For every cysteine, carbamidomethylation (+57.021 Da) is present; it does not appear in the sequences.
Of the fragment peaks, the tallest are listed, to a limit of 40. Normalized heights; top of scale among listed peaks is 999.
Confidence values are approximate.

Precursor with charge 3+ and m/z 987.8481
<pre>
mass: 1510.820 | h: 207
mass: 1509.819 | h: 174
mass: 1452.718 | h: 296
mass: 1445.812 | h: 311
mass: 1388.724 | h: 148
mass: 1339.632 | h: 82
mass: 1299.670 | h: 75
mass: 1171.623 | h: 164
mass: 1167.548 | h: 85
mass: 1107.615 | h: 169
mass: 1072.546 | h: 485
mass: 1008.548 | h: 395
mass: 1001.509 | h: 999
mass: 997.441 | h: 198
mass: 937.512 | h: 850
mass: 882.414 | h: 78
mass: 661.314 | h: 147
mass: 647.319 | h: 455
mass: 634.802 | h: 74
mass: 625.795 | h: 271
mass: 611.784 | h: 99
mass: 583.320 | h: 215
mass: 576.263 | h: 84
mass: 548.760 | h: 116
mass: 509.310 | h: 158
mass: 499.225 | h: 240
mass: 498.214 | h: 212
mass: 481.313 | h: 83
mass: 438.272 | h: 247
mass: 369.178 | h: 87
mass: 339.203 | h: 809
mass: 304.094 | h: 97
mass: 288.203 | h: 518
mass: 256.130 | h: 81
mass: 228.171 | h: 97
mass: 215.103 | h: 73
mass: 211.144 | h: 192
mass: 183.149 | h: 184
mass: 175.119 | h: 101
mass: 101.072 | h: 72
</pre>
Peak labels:
| m/z | ion |
|---|---|
| 101.07 | Q immonium |
| 175.12 | y1 |
| 183.15 | internal LP-CO |
| 211.14 | internal LP |
| 215.10 | internal VD |
| 256.13 | internal APS |
| 288.20 | y2 |
| 339.20 | internal PLQ |
| 438.27 | internal PLQV |
| 498.21 | b4 |
| 499.23 | b9(2+) |
| 509.31 | internal PLQVA |
| 548.76 | b10(2+) |
| 583.32 | y5-CH4SO |
| 625.80 | b12-H2O(2+) |
| 634.80 | b12(2+) |
| 647.32 | y5 |
| 661.31 | b13-H2O(2+) |
| 882.41 | b8 |
| 937.51 | y9-CH4SO |
| 997.44 | b9 |
| 1001.51 | y9 |
| 1008.55 | y10-CH4SO |
| 1072.55 | y10 |
| 1107.62 | y11-CH4SO |
| 1167.55 | b11 |
| 1171.62 | y11 |
| 1299.67 | y12 |
| 1339.63 | b13 |
| 1388.72 | b14-CH4SO |
| 1445.81 | y14-CH4SO |
| 1452.72 | b14 |
| 1509.82 | y14 |
| 1510.82 | y14 M+1 |
Best hit: VNHM[Oxidation]PSTVDVATALPLQVAPSAVPM[Oxidation]DLR - 98%
Mods: oxidation on M4 and oxidation on M25
Molecular formula: C128H213N35O41S2
Theoretical neutral mass: 2960.5100 Da
Mass error: +4.2 ppm
Bonds covered: 15 of 27
Species: Homo sapiens
Neutral mass: 2960.522 Da
Stretches of unproven order: V1-M4, P5-V8, P15-L16, P20-V23, P24-D26

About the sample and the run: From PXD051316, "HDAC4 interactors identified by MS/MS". Origin (species): Homo sapiens. Cleaved with trypsin. Fragmentation = HCD.